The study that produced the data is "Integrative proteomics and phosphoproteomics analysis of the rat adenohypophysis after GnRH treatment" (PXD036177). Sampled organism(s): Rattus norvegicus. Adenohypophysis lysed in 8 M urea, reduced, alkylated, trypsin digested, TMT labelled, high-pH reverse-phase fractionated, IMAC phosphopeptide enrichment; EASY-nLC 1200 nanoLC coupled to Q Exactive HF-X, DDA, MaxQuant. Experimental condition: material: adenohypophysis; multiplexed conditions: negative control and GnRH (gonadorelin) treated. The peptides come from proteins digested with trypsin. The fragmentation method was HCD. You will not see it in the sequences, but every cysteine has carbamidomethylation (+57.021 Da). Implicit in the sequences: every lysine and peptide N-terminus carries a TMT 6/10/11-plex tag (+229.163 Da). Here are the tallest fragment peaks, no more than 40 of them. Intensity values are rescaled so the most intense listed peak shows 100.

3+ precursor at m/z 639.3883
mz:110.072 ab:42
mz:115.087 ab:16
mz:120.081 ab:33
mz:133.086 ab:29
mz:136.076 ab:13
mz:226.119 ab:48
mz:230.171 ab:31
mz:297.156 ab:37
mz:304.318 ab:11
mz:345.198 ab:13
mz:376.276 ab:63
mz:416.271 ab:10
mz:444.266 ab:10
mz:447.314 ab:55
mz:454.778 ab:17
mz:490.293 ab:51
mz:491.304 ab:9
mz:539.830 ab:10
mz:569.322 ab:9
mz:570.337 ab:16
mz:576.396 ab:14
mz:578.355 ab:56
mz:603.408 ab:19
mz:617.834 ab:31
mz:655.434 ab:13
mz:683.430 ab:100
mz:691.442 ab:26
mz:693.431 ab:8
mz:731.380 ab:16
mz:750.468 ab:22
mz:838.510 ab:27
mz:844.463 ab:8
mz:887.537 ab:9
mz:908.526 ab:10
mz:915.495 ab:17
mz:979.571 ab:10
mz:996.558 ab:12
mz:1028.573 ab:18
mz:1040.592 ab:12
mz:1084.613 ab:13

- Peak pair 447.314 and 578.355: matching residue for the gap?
  The distance between the peaks is 131.041, which fits the residue mass of methionine (M), 131.040.

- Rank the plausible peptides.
  SVPGLPQAVFLMAK, 99%

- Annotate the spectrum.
  - imm(F), 120.081
- int PQ, 226.119
- whole tag, 230.171
- int PQA, 297.156
- y1, 376.276
- b2, 416.271
- y2, 447.314
- b4, 570.337
- y3, 578.355
- a5, 655.434
- b5, 683.430
- y4, 691.442
- y5, 838.510
- b7, 908.526
- b8, 979.571

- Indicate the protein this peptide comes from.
  Tetratricopeptide repeat domain 21B (Ttc21b, A0A8I6GBB8), residues 487 to 500 (shared; other genes: 1).

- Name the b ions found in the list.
  b2, b4, b5, b7 and b8.